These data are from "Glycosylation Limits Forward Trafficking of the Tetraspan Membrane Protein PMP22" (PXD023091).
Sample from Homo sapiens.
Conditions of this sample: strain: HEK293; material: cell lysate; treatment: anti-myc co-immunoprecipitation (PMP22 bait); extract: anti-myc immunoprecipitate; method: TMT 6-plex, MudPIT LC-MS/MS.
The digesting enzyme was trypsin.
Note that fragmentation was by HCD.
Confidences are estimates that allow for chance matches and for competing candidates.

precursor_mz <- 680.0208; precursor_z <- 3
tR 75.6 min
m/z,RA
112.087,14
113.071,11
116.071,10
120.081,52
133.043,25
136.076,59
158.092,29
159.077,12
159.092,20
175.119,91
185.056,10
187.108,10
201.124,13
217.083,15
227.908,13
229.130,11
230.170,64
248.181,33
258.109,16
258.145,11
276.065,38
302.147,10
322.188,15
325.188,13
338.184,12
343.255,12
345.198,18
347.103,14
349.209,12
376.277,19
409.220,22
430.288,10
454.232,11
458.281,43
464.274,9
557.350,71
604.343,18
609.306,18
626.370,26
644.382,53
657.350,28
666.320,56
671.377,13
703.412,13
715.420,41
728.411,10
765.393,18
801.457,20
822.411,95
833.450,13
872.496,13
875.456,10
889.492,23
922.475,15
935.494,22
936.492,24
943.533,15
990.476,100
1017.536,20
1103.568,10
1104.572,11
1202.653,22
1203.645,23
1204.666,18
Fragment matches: 175.119: y(1) +R, 409.220: y(3) +YA, 609.306: y(5) +AE, 666.320: y(6) +G, 765.393: y(7) +V, 822.411: y(8) +G, 935.494: y(9) +L, 345.198: b(1) +[TMT6plex]-D, 458.281: b(2) +L, 557.350: b(3) +V, 644.382: b(4) +S, 715.420: b(5) +A, 875.456: b(6) +C[Carbamidomethyl], 990.476: b(7) +D, 1103.568: b(8) +L, 158.092: y(1)-17, 229.130: y(2)-17, 626.370: b(4)-18, 430.288: a(2), 159.077: internal SA, 187.108: internal VS, 258.109: internal GAE, 258.145: internal VSA, 276.065: internal C[Carbamidomethyl]D, 347.103: internal AC[Carbamidomethyl]D, 112.087: immonium R-17, 133.043: immonium C(cam), 136.076: immonium Y, 230.170: cleaved tag, 936.492: y(9) 13C, 1104.572: b(8) 13C
Shortlist:
1. [TMT6plex]-DLVSAC[Carbamidomethyl]DLLGVGAEYAR (99%)
Mods: a TMT 6/10/11-plex tag on the N-terminus and carbamidomethylation on C6
Precursor error: +0.1 ppm
Matched intensity: 65%
Protein match: MAU2 chromatid cohesion factor homolog (MAU2, Q9Y6X3)
Organism: Homo sapiens
Observed mass: 2037.041 Da
Residues whose order the peaks leave open: A13-E14, Y15-A16